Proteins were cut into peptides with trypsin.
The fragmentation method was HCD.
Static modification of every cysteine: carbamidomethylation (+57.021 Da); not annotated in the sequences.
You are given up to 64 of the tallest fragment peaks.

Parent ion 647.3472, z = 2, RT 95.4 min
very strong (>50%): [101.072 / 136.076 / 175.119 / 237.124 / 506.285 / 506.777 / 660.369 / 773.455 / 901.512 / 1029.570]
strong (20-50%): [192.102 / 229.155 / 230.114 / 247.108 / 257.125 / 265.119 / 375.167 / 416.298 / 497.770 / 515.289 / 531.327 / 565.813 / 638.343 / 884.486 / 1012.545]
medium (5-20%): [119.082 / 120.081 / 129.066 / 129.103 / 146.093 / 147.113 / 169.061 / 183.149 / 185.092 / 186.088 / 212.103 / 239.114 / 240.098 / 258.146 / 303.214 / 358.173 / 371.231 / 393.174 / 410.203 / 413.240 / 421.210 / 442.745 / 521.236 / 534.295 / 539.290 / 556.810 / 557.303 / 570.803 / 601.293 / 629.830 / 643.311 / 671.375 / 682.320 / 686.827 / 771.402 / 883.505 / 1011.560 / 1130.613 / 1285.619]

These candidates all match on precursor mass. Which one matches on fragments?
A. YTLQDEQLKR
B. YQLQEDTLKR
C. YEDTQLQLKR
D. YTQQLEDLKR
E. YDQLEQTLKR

Result: D, YTQQLEDLKR. b and y ions that find a matching peak: 8 for A, 5 for B, 5 for C, 14 for D and 5 for E.

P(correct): 99%
Annotated peaks:
* 175.119 = y1 +R
* 303.214 = y2 +K
* 416.298 = y3 +L
* 531.327 = y4 +D
* 660.369 = y5 +E
* 773.455 = y6 +L
* 901.512 = y7 +Q
* 1029.570 = y8 +Q
* 515.289 = y8(2+)
* 1130.613 = y9 +T
* 565.813 = y9(2+)
* 265.119 = b2 +YT
* 393.174 = b3 +Q
* 521.236 = b4 +Q
* 883.505 = y7-18
* 884.486 = y7-17
* 442.745 = y7-17(2+)
* 1011.560 = y8-18
* 1012.545 = y8-17
* 506.285 = y8-18(2+)
* 506.777 = y8-17(2+)
* 556.810 = y9-18(2+)
* 557.303 = y9-17(2+)
* 247.108 = b2-18
* 375.167 = b3-18
* 237.124 = a2
* 638.343 = prec-18(2+)
* 212.103 = internal-TQ-18
* 230.114 = internal-TQ
* 257.125 = internal-QQ
* 358.173 = internal-TQQ
* 101.072 = immonium Q
* 136.076 = immonium Y